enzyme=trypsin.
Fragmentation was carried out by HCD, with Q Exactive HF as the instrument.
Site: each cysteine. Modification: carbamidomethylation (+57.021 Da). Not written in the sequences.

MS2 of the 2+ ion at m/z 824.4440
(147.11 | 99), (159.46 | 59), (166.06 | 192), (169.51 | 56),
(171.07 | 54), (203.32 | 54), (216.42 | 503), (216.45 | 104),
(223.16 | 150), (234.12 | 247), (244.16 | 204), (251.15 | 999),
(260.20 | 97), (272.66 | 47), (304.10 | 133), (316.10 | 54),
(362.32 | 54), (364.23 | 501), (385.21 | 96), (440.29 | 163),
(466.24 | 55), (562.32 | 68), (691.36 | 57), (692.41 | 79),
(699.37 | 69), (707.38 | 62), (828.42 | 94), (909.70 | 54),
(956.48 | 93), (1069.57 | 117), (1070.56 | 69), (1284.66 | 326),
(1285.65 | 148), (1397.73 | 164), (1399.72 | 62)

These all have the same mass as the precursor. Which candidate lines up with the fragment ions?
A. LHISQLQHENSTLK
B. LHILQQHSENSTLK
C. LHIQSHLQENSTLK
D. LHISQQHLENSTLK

A, namely LHISQLQHENSTLK. Looking at matched b and y ions, we get 13 for A, 9 for B, 10 for C and 11 for D.

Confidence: confident, 99%
Labelled peaks: y1 (147.11), a2 (223.16), b2 (251.15), y2 (260.20), b3 (364.23), int HISQ (466.24), y5 (562.32), y6 (691.36), b6 (692.41), y12^2 (699.37), y7 (828.42), y8 (956.48), y9 (1069.57), y11 (1284.66), y12 (1397.73)